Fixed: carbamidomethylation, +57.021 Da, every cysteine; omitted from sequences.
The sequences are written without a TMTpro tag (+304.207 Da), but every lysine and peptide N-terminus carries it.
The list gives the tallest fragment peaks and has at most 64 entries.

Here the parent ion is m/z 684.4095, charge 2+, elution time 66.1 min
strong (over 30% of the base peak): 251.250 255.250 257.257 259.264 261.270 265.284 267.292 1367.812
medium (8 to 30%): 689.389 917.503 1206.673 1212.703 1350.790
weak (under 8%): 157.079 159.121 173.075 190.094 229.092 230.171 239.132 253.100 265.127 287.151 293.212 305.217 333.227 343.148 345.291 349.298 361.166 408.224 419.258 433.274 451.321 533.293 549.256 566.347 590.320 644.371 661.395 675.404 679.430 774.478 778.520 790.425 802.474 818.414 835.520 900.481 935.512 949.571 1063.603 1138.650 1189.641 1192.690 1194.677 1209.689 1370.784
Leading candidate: NNGVIDK, probability 0.90
Elemental formula: C47[13C]14H104N12[15N]4O18
Error: -1.5 ppm
Matched intensity: 16%
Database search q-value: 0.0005
From protein: Bifunctional purine biosynthesis protein ATIC (Atic, G3I1V4)
Protein positions: 391-397
Observed mass: 1366.804 Da
Marked peaks: 451.321 (y1); 566.347 (y2); 679.430 (y3); 835.520 (y5); 949.571 (y6); 419.258 (b1); 533.293 (b2); 590.320 (b3); 689.389 (b4); 802.474 (b5); 917.503 (b6); 900.481 (b6-NH3); 661.395 (a4); 774.478 (a5); 675.404 (p-H2O^2); 1367.812 (p); 305.217 (tag ion)

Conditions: Taxon: Cricetulus griseus. The digesting enzyme was trypsin. Instrument used: timsTOF Pro.